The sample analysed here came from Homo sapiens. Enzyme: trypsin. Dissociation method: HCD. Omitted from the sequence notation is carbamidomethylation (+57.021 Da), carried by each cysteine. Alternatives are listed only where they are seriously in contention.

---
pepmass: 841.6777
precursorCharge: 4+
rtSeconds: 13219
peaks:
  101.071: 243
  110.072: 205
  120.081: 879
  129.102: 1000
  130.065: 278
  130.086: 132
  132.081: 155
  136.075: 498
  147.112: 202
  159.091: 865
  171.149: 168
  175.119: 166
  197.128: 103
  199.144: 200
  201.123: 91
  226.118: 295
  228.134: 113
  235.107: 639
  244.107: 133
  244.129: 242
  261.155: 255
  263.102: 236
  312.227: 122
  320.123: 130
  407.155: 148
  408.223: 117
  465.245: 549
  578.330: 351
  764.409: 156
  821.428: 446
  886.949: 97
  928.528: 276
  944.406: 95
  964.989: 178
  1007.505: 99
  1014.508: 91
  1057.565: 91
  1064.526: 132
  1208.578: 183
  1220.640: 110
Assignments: 147.112 is y1, 261.155 is y2, 408.223 is y3, 465.245 is y4, 578.330 is y5, 764.409 is y6, 821.428 is y7, 1007.505 is y8, 1064.526 is y9, 1208.578 is y11, 263.102 is b2, 320.123 is b3, 407.155 is b4, 944.406 is b8, 886.949 is b16++, 964.989 is b18++, 129.102 is y1-H2O, 130.086 is y1-NH3, 244.129 is y2-NH3, 235.107 is a2, 228.134 is int. VQ, 244.107 is int. GW, 101.071 is imm. Q, 120.081 is imm. F, 159.091 is imm. W
Rank 1: DFGSFDKFKEKLTAASVGVQGSGWGWLGFNK
Reliability: secure
Mods: none; Formula: C157H227N39O44; Backbone bonds with an ion: 16 of 30; From protein: Superoxide dismutase [Mn], mitochondrial (SOD2, P04179); Taxon: Homo sapiens